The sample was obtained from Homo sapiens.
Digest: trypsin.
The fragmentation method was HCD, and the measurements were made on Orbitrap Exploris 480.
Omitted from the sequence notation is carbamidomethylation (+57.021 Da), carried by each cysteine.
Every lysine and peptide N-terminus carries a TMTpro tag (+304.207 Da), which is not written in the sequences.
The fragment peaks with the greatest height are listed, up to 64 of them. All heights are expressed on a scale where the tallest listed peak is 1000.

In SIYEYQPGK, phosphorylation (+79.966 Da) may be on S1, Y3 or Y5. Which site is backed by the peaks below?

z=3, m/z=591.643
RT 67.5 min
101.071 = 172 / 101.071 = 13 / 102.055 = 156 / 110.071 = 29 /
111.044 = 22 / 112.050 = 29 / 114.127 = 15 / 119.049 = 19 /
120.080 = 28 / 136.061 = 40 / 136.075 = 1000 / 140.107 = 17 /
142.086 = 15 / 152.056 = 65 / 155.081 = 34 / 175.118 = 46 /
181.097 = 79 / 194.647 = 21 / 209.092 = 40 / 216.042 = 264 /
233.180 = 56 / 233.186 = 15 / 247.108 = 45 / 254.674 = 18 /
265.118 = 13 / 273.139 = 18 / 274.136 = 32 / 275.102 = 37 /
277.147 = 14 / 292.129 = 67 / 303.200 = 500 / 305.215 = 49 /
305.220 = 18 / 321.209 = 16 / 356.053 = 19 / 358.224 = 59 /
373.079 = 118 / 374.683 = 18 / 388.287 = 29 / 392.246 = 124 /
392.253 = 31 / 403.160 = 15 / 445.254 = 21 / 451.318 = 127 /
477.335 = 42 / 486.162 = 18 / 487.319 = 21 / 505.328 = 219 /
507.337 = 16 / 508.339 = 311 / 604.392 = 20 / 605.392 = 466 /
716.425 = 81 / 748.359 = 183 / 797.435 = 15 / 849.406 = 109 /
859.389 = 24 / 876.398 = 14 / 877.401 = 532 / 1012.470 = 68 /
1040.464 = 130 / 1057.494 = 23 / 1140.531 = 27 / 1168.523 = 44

What is seen for b1 at 392.246 and b2 at 505.328 fits Y3 and does not fit S1. Placement on Y3 fits b3 at 748.359 and b4 at 877.401; placement on Y5 does not. The site is Y3: SIY(ph)EYQPGK.

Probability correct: 0.99
Fragment matches:
y1 451.318
y2 508.339
y2^2+ 254.674
y3 605.392
y3^2+ 303.200
b1 392.246
b2 505.328
b3 748.359
b4 877.401
b5 1040.464
b6 1168.523
y4-NH3 716.425
b2-H2O 487.319
b4-H2O 859.389
a2 477.335
a4 849.406
a5 1012.470
a6 1140.531
internal-PG 155.081
internal-YQ 292.129
internal-Y(ph)E 373.079
internal-IY(ph)E 486.162
imm(Q) 101.071
imm(E) 102.055
imm(Y) 136.075
imm(Y(ph)) 216.042
intact tag 305.215